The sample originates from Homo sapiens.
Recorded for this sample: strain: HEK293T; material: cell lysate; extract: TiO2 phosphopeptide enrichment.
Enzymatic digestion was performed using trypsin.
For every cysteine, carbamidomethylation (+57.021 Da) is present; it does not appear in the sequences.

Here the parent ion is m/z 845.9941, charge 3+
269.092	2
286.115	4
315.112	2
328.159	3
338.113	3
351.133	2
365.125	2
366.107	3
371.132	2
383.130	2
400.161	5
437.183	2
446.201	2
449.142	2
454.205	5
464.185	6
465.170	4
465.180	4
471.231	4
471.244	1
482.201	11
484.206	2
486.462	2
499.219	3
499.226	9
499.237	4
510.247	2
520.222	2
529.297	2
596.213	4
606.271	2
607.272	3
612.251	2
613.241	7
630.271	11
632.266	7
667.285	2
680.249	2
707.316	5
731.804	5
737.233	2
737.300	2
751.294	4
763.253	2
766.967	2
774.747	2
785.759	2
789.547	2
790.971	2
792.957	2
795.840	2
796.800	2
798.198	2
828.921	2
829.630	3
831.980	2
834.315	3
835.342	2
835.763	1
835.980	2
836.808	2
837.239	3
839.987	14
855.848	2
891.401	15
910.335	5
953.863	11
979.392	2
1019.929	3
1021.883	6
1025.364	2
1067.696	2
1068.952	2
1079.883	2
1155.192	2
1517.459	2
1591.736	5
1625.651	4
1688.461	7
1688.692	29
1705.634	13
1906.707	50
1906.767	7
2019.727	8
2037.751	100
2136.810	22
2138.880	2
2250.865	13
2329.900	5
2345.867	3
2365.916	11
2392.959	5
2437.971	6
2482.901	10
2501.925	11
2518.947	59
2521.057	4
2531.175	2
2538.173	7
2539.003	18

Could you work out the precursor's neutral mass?
The value is 2534.960 Da, the product of (m/z − 1.00728) and 3.

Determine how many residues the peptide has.
It contains 22 residues.

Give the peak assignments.
b3-NH3+ at 269.092; b3+ at 286.115; int. NNV at 328.159; b4-NH3+ at 383.130; b4+ at 400.161; y9++ at 446.201; a5+ at 471.231; b5-NH3+ at 482.201; b5+ at 499.226; y10++ at 510.247; y6+ at 606.271; b6-H2O+ at 612.251; b6-NH3+ at 613.241; b6+ at 630.271; y12++ at 667.285; y7+ at 707.316; y13++ at 731.804; p-H2O+++ at 839.987; y9+ at 891.401; y15++ at 910.335; y16++ at 953.863; b12+ at 1517.459; y14+ at 1705.634; y16+ at 1906.707; y17-H2O+ at 2019.727; y17+ at 2037.751; y18+ at 2136.810; y19+ at 2250.865

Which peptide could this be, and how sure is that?
1. GNNNVMSNY(+79.97)EAY(+79.97)KPSTGAMGDR (0.99)

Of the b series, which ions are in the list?
b3, b4, b5, b6 and b12.

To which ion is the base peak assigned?
mz=2037.751; ion=y17+; description=the last 17 residues (MSNYEAYKPSTGAMGDR), charge 1+

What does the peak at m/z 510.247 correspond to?
The ion at m/z 510.247 is y10++, corresponding to the last 10 residues (KPSTGAMGDR), charge 2+.

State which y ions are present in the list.
y6, y7, y9, y10, y12, y13, y14, y15, y16, y17, y18 and y19.